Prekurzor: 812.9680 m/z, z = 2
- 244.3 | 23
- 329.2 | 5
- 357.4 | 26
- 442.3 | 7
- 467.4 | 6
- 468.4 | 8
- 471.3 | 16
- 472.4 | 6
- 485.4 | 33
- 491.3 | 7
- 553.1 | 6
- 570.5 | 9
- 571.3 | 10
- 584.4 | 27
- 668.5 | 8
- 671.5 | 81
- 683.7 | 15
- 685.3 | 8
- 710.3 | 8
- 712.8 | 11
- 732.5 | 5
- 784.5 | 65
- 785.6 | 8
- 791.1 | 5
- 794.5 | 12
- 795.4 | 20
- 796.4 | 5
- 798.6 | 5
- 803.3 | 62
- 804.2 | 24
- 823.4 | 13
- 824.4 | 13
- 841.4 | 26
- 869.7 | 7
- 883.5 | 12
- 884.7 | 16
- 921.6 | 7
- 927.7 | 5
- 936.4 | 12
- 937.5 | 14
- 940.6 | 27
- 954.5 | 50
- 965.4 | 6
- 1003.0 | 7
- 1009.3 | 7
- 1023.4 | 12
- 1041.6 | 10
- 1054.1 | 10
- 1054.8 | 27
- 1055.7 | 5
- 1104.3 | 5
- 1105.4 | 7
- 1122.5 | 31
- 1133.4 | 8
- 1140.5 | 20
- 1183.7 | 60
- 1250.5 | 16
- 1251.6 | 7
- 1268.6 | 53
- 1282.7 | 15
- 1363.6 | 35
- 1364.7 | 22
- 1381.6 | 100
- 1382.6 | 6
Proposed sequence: ISAAVENGVLSVQLPK
Conf.: 0.99
Competing matches: none
Matched intensity: 70%; Precursor neutral mass: 1623.921 Da; Order not shown by the fragments: I1-S2, P15-K16
Peak annotations: 244.3 y2 or a3 | 357.4 y3 | 467.4 y4-H2O | 468.4 y4-NH3 | 485.4 y4 | 553.1 b6-H2O | 571.3 b6 | 584.4 y5 | 671.5 y6 | 685.3 b7 | 712.8 y14(2+) | 784.5 y7 | 785.6 y7+i | 823.4 b9-H2O | 824.4 b9-NH3 | 841.4 b9 | 883.5 y8 | 936.4 b10-H2O | 937.5 b10-NH3 | 940.6 y9 | 954.5 b10 | 1041.6 b11 | 1054.8 y10 | 1055.7 y10+i | 1122.5 b12-H2O | 1140.5 b12 | 1183.7 y11 | 1268.6 b13 | 1282.7 y12 | 1363.6 b14-H2O | 1381.6 b14 | 1382.6 b14+i

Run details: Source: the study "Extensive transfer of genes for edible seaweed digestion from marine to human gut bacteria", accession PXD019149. Species of origin: Bacteroides thetaiotaomicron. The sample: strain: 3731. Enzyme: trypsin. Instrument: LTQ Orbitrap Classic (fragmentation by CID). MS2 resolution: low (0.5 m/z tolerance).